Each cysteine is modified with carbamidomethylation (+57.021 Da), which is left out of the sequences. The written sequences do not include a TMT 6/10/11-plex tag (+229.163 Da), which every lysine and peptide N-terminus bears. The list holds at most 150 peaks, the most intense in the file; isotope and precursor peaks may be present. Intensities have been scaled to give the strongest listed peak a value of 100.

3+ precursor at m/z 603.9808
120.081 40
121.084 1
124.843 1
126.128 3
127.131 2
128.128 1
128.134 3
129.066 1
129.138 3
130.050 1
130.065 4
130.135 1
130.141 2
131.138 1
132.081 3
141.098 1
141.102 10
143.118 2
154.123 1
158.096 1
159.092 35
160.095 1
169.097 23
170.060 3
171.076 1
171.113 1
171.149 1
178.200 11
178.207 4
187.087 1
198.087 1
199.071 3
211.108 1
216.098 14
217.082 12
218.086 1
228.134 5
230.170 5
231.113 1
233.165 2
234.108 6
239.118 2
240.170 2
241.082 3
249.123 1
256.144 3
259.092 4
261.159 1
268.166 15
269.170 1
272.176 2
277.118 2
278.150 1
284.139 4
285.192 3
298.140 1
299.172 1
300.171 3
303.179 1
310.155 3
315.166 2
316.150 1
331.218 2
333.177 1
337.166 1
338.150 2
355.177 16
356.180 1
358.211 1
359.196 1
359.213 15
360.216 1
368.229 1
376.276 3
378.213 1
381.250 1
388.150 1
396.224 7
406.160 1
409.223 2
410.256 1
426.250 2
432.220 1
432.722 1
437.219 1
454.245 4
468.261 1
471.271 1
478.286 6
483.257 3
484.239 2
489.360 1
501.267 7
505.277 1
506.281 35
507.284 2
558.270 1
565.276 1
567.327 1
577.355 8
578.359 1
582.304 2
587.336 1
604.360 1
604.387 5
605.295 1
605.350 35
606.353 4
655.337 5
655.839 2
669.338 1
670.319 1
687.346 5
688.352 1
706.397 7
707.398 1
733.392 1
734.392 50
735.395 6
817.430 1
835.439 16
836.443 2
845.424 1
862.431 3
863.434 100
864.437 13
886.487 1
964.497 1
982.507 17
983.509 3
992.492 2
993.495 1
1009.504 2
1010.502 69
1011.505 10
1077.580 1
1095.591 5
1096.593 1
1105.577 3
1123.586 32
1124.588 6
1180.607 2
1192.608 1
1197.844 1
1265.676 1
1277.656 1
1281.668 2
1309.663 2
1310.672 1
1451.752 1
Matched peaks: 234.108 (y2), 333.177 (y3), 501.267 (y5), 687.346 (y6), 359.213 (b1), 506.281 (b2), 734.392 (b4), 863.434 (b5), 1010.502 (b6), 1123.586 (b7), 1309.663 (b8), 216.098 (y2-H2O), 217.082 (y2-NH3), 315.166 (y3-H2O), 316.150 (y3-NH3), 483.257 (y5-H2O), 484.239 (y5-NH3), 669.338 (y6-H2O), 670.319 (y6-NH3), 587.336 (b3-H2O), 845.424 (b5-H2O), 992.492 (b6-H2O), 1105.577 (b7-H2O), 331.218 (a1), 478.286 (a2), 577.355 (a3), 706.397 (a4), 835.439 (a5), 982.507 (a6), 1095.591 (a7), 1281.668 (a8), 141.102 (int(PA-CO)), 143.118 (int(AV-CO)), 169.097 (int(PA)), 171.113 (int(AV)), 228.134 (int(VQ)), 233.165 (int(FI-CO)), 241.082 (int(EE-H2O)), 249.123 (int(EF-CO)), 256.144 (int(WP-CO)), 259.092 (int(EE)), 261.159 (int(FI)), 268.166 (int(PAV)), 272.176 (int(IW-CO)), 277.118 (int(EF)), 284.139 (int(WP)), 299.172 (int(AVQ)), 300.171 (int(IW)), 355.177 (int(WPA)), 388.150 (int(EEF-H2O)), 396.224 (int(PAVQ)), 406.160 (int(EEF)), 454.245 (int(WPAV)), 468.261 (int(IWPA)), 120.081 (imm. F), 159.092 (imm. W), 230.170 (whole tag), 126.128 (reporter), 127.131 (reporter), 128.128 (reporter), 128.134 (reporter), 129.138 (reporter), 130.135 (reporter), 130.141 (reporter), 131.138 (reporter), 121.084 (imm. F M+1), 160.095 (imm. W M+1), 218.086 (y2-NH3 M+1), 269.170 (int(PAV) M+1), 356.180 (int(WPA) M+1), 360.216 (b1 M+1), 507.284 (b2 M+1), 578.359 (a3 M+1), 688.352 (y6 M+1), 707.398 (a4 M+1), 735.395 (b4 M+1), 836.443 (a5 M+1), 864.437 (b5 M+1), 983.509 (a6 M+1), 993.495 (b6-H2O M+1), 1011.505 (b6 M+1), 1096.593 (a7 M+1), 1124.588 (b7 M+1), 1310.672 (b8 M+1)
First choice: EFVEEFIWPAVQS
Match probability: 99%
Alternative assignments: -
Modifications: only the fixed ones; Chemical formula: C84[13C]4H125N16[15N]O24; Calculated monoisotopic mass: 1808.9188 Da; Error: +1.0 ppm; Explained intensity: 83%; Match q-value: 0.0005; Species: Mus musculus

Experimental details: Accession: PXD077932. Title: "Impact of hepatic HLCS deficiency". Sampled organism(s): Mus musculus. Conditions of this sample: run type: fraction series; material: liver; genotype: Hlcs floxed; time: 24 h fasted; tmt mix: eGFP-injected control and iCre-injected Hlcs liver knockout; fraction: 4. The digestion used trypsin. Spectra from Orbitrap Fusion Lumos, fragmentation method HCD.